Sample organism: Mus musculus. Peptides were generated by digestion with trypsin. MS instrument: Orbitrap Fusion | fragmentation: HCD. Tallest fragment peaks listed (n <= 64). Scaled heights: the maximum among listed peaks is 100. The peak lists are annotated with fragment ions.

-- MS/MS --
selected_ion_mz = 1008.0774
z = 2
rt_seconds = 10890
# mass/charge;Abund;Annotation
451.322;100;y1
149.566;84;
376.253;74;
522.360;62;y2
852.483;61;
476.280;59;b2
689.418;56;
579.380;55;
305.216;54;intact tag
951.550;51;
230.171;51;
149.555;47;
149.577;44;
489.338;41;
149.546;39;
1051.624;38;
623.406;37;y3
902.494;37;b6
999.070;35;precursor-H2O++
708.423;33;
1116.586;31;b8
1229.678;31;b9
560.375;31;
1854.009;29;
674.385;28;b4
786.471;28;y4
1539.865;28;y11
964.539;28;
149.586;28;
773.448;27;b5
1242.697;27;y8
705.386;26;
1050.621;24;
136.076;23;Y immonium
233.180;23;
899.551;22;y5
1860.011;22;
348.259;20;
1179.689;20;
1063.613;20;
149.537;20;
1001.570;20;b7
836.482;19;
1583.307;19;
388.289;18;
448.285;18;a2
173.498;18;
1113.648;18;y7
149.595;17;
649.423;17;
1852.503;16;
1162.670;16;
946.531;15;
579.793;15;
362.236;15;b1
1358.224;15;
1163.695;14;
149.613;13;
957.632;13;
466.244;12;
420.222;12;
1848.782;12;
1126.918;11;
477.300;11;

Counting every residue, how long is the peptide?
The peptide has 13 residues.

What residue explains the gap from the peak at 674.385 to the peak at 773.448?
The distance between the peaks is 99.063, which fits the residue mass of valine (V), 99.068.

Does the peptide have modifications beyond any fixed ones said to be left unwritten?
Yes, it bears a TMTpro tag on the N-terminus and a TMTpro tag on K13.

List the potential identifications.
(+304.21)-GNPTVEVDLYTAK(+304.21), probable; or (+304.21)-ALAEYVVQQEGAK(+304.21) with an M+1 precursor, outside chance